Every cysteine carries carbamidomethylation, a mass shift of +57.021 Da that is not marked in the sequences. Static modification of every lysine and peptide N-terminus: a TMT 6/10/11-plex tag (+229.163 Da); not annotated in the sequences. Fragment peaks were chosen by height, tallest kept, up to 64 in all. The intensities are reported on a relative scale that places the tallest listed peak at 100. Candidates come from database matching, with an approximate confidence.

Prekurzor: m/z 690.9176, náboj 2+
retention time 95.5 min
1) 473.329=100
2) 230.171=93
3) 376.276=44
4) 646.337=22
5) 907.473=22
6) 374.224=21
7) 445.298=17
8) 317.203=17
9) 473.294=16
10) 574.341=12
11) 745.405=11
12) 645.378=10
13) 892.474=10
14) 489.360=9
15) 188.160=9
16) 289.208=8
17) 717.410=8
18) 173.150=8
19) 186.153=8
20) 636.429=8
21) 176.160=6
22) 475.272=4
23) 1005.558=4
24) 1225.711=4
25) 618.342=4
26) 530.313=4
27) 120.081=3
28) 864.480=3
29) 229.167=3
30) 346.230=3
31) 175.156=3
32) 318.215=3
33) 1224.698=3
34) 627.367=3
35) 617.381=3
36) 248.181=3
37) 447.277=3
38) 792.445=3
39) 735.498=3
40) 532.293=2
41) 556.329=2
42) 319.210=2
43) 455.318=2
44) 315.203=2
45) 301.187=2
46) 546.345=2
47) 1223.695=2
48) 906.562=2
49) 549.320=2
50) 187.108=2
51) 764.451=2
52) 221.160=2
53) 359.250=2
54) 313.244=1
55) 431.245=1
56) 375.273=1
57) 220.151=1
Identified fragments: 376.276 y1 +K; 489.360 y2 +I; 636.429 y3 +F; 735.498 y4 +V; 906.562 y6 +GN; 317.203 b1 +S; 374.224 b2 +G; 475.272 b3 +T; 532.293 b4 +G; 646.337 b5 +N; 745.405 b6 +V; 892.474 b7 +F; 1005.558 b8 +I; 359.250 y1-17; 289.208 a1; 346.230 a2; 447.277 a3; 618.342 a5; 717.410 a6; 864.480 a7; 120.081 immonium F; 230.171 intact tag
First choice: SGTGNVFIK
Confidence: 0.99
Matched intensity: 52% | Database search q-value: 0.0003 | Stretches of unproven order: none

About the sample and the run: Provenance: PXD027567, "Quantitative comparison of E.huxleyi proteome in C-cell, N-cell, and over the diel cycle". The sample derives from Emiliania huxleyi. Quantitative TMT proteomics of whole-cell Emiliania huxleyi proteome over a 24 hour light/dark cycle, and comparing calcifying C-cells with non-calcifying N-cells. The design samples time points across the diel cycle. The digestion used trypsin. Instrument: Q Exactive HF; fragmentation: HCD.